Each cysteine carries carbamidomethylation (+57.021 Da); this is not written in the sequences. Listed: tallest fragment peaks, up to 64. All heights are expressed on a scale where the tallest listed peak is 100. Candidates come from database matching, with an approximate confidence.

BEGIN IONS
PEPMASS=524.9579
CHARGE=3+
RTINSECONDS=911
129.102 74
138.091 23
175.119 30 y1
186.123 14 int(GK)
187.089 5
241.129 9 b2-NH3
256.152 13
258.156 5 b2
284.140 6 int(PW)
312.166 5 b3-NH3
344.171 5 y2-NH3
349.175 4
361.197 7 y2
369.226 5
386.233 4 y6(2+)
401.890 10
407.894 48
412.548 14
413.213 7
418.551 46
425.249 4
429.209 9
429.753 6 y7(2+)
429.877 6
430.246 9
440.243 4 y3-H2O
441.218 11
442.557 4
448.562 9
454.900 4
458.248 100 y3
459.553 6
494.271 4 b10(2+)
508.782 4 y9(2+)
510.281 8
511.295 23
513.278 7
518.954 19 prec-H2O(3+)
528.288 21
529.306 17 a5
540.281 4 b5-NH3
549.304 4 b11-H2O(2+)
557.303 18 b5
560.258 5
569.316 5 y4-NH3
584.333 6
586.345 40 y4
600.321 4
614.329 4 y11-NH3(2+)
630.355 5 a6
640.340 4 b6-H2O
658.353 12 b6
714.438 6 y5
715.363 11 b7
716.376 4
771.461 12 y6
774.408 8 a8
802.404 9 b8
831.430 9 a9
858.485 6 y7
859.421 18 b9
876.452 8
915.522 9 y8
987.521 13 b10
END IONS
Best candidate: TRAEVTGSGKKPWR, probability 0.99
Precursor mass error: -0.9 ppm
Share of listed intensity explained: 52%
Cleavages seen: 10 of 13
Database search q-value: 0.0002
Measured neutral mass: 1571.852 Da

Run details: The sample: method: data-dependent acquisition. Peptides were produced with trypsin as the protease. The data were collected using HCD fragmentation.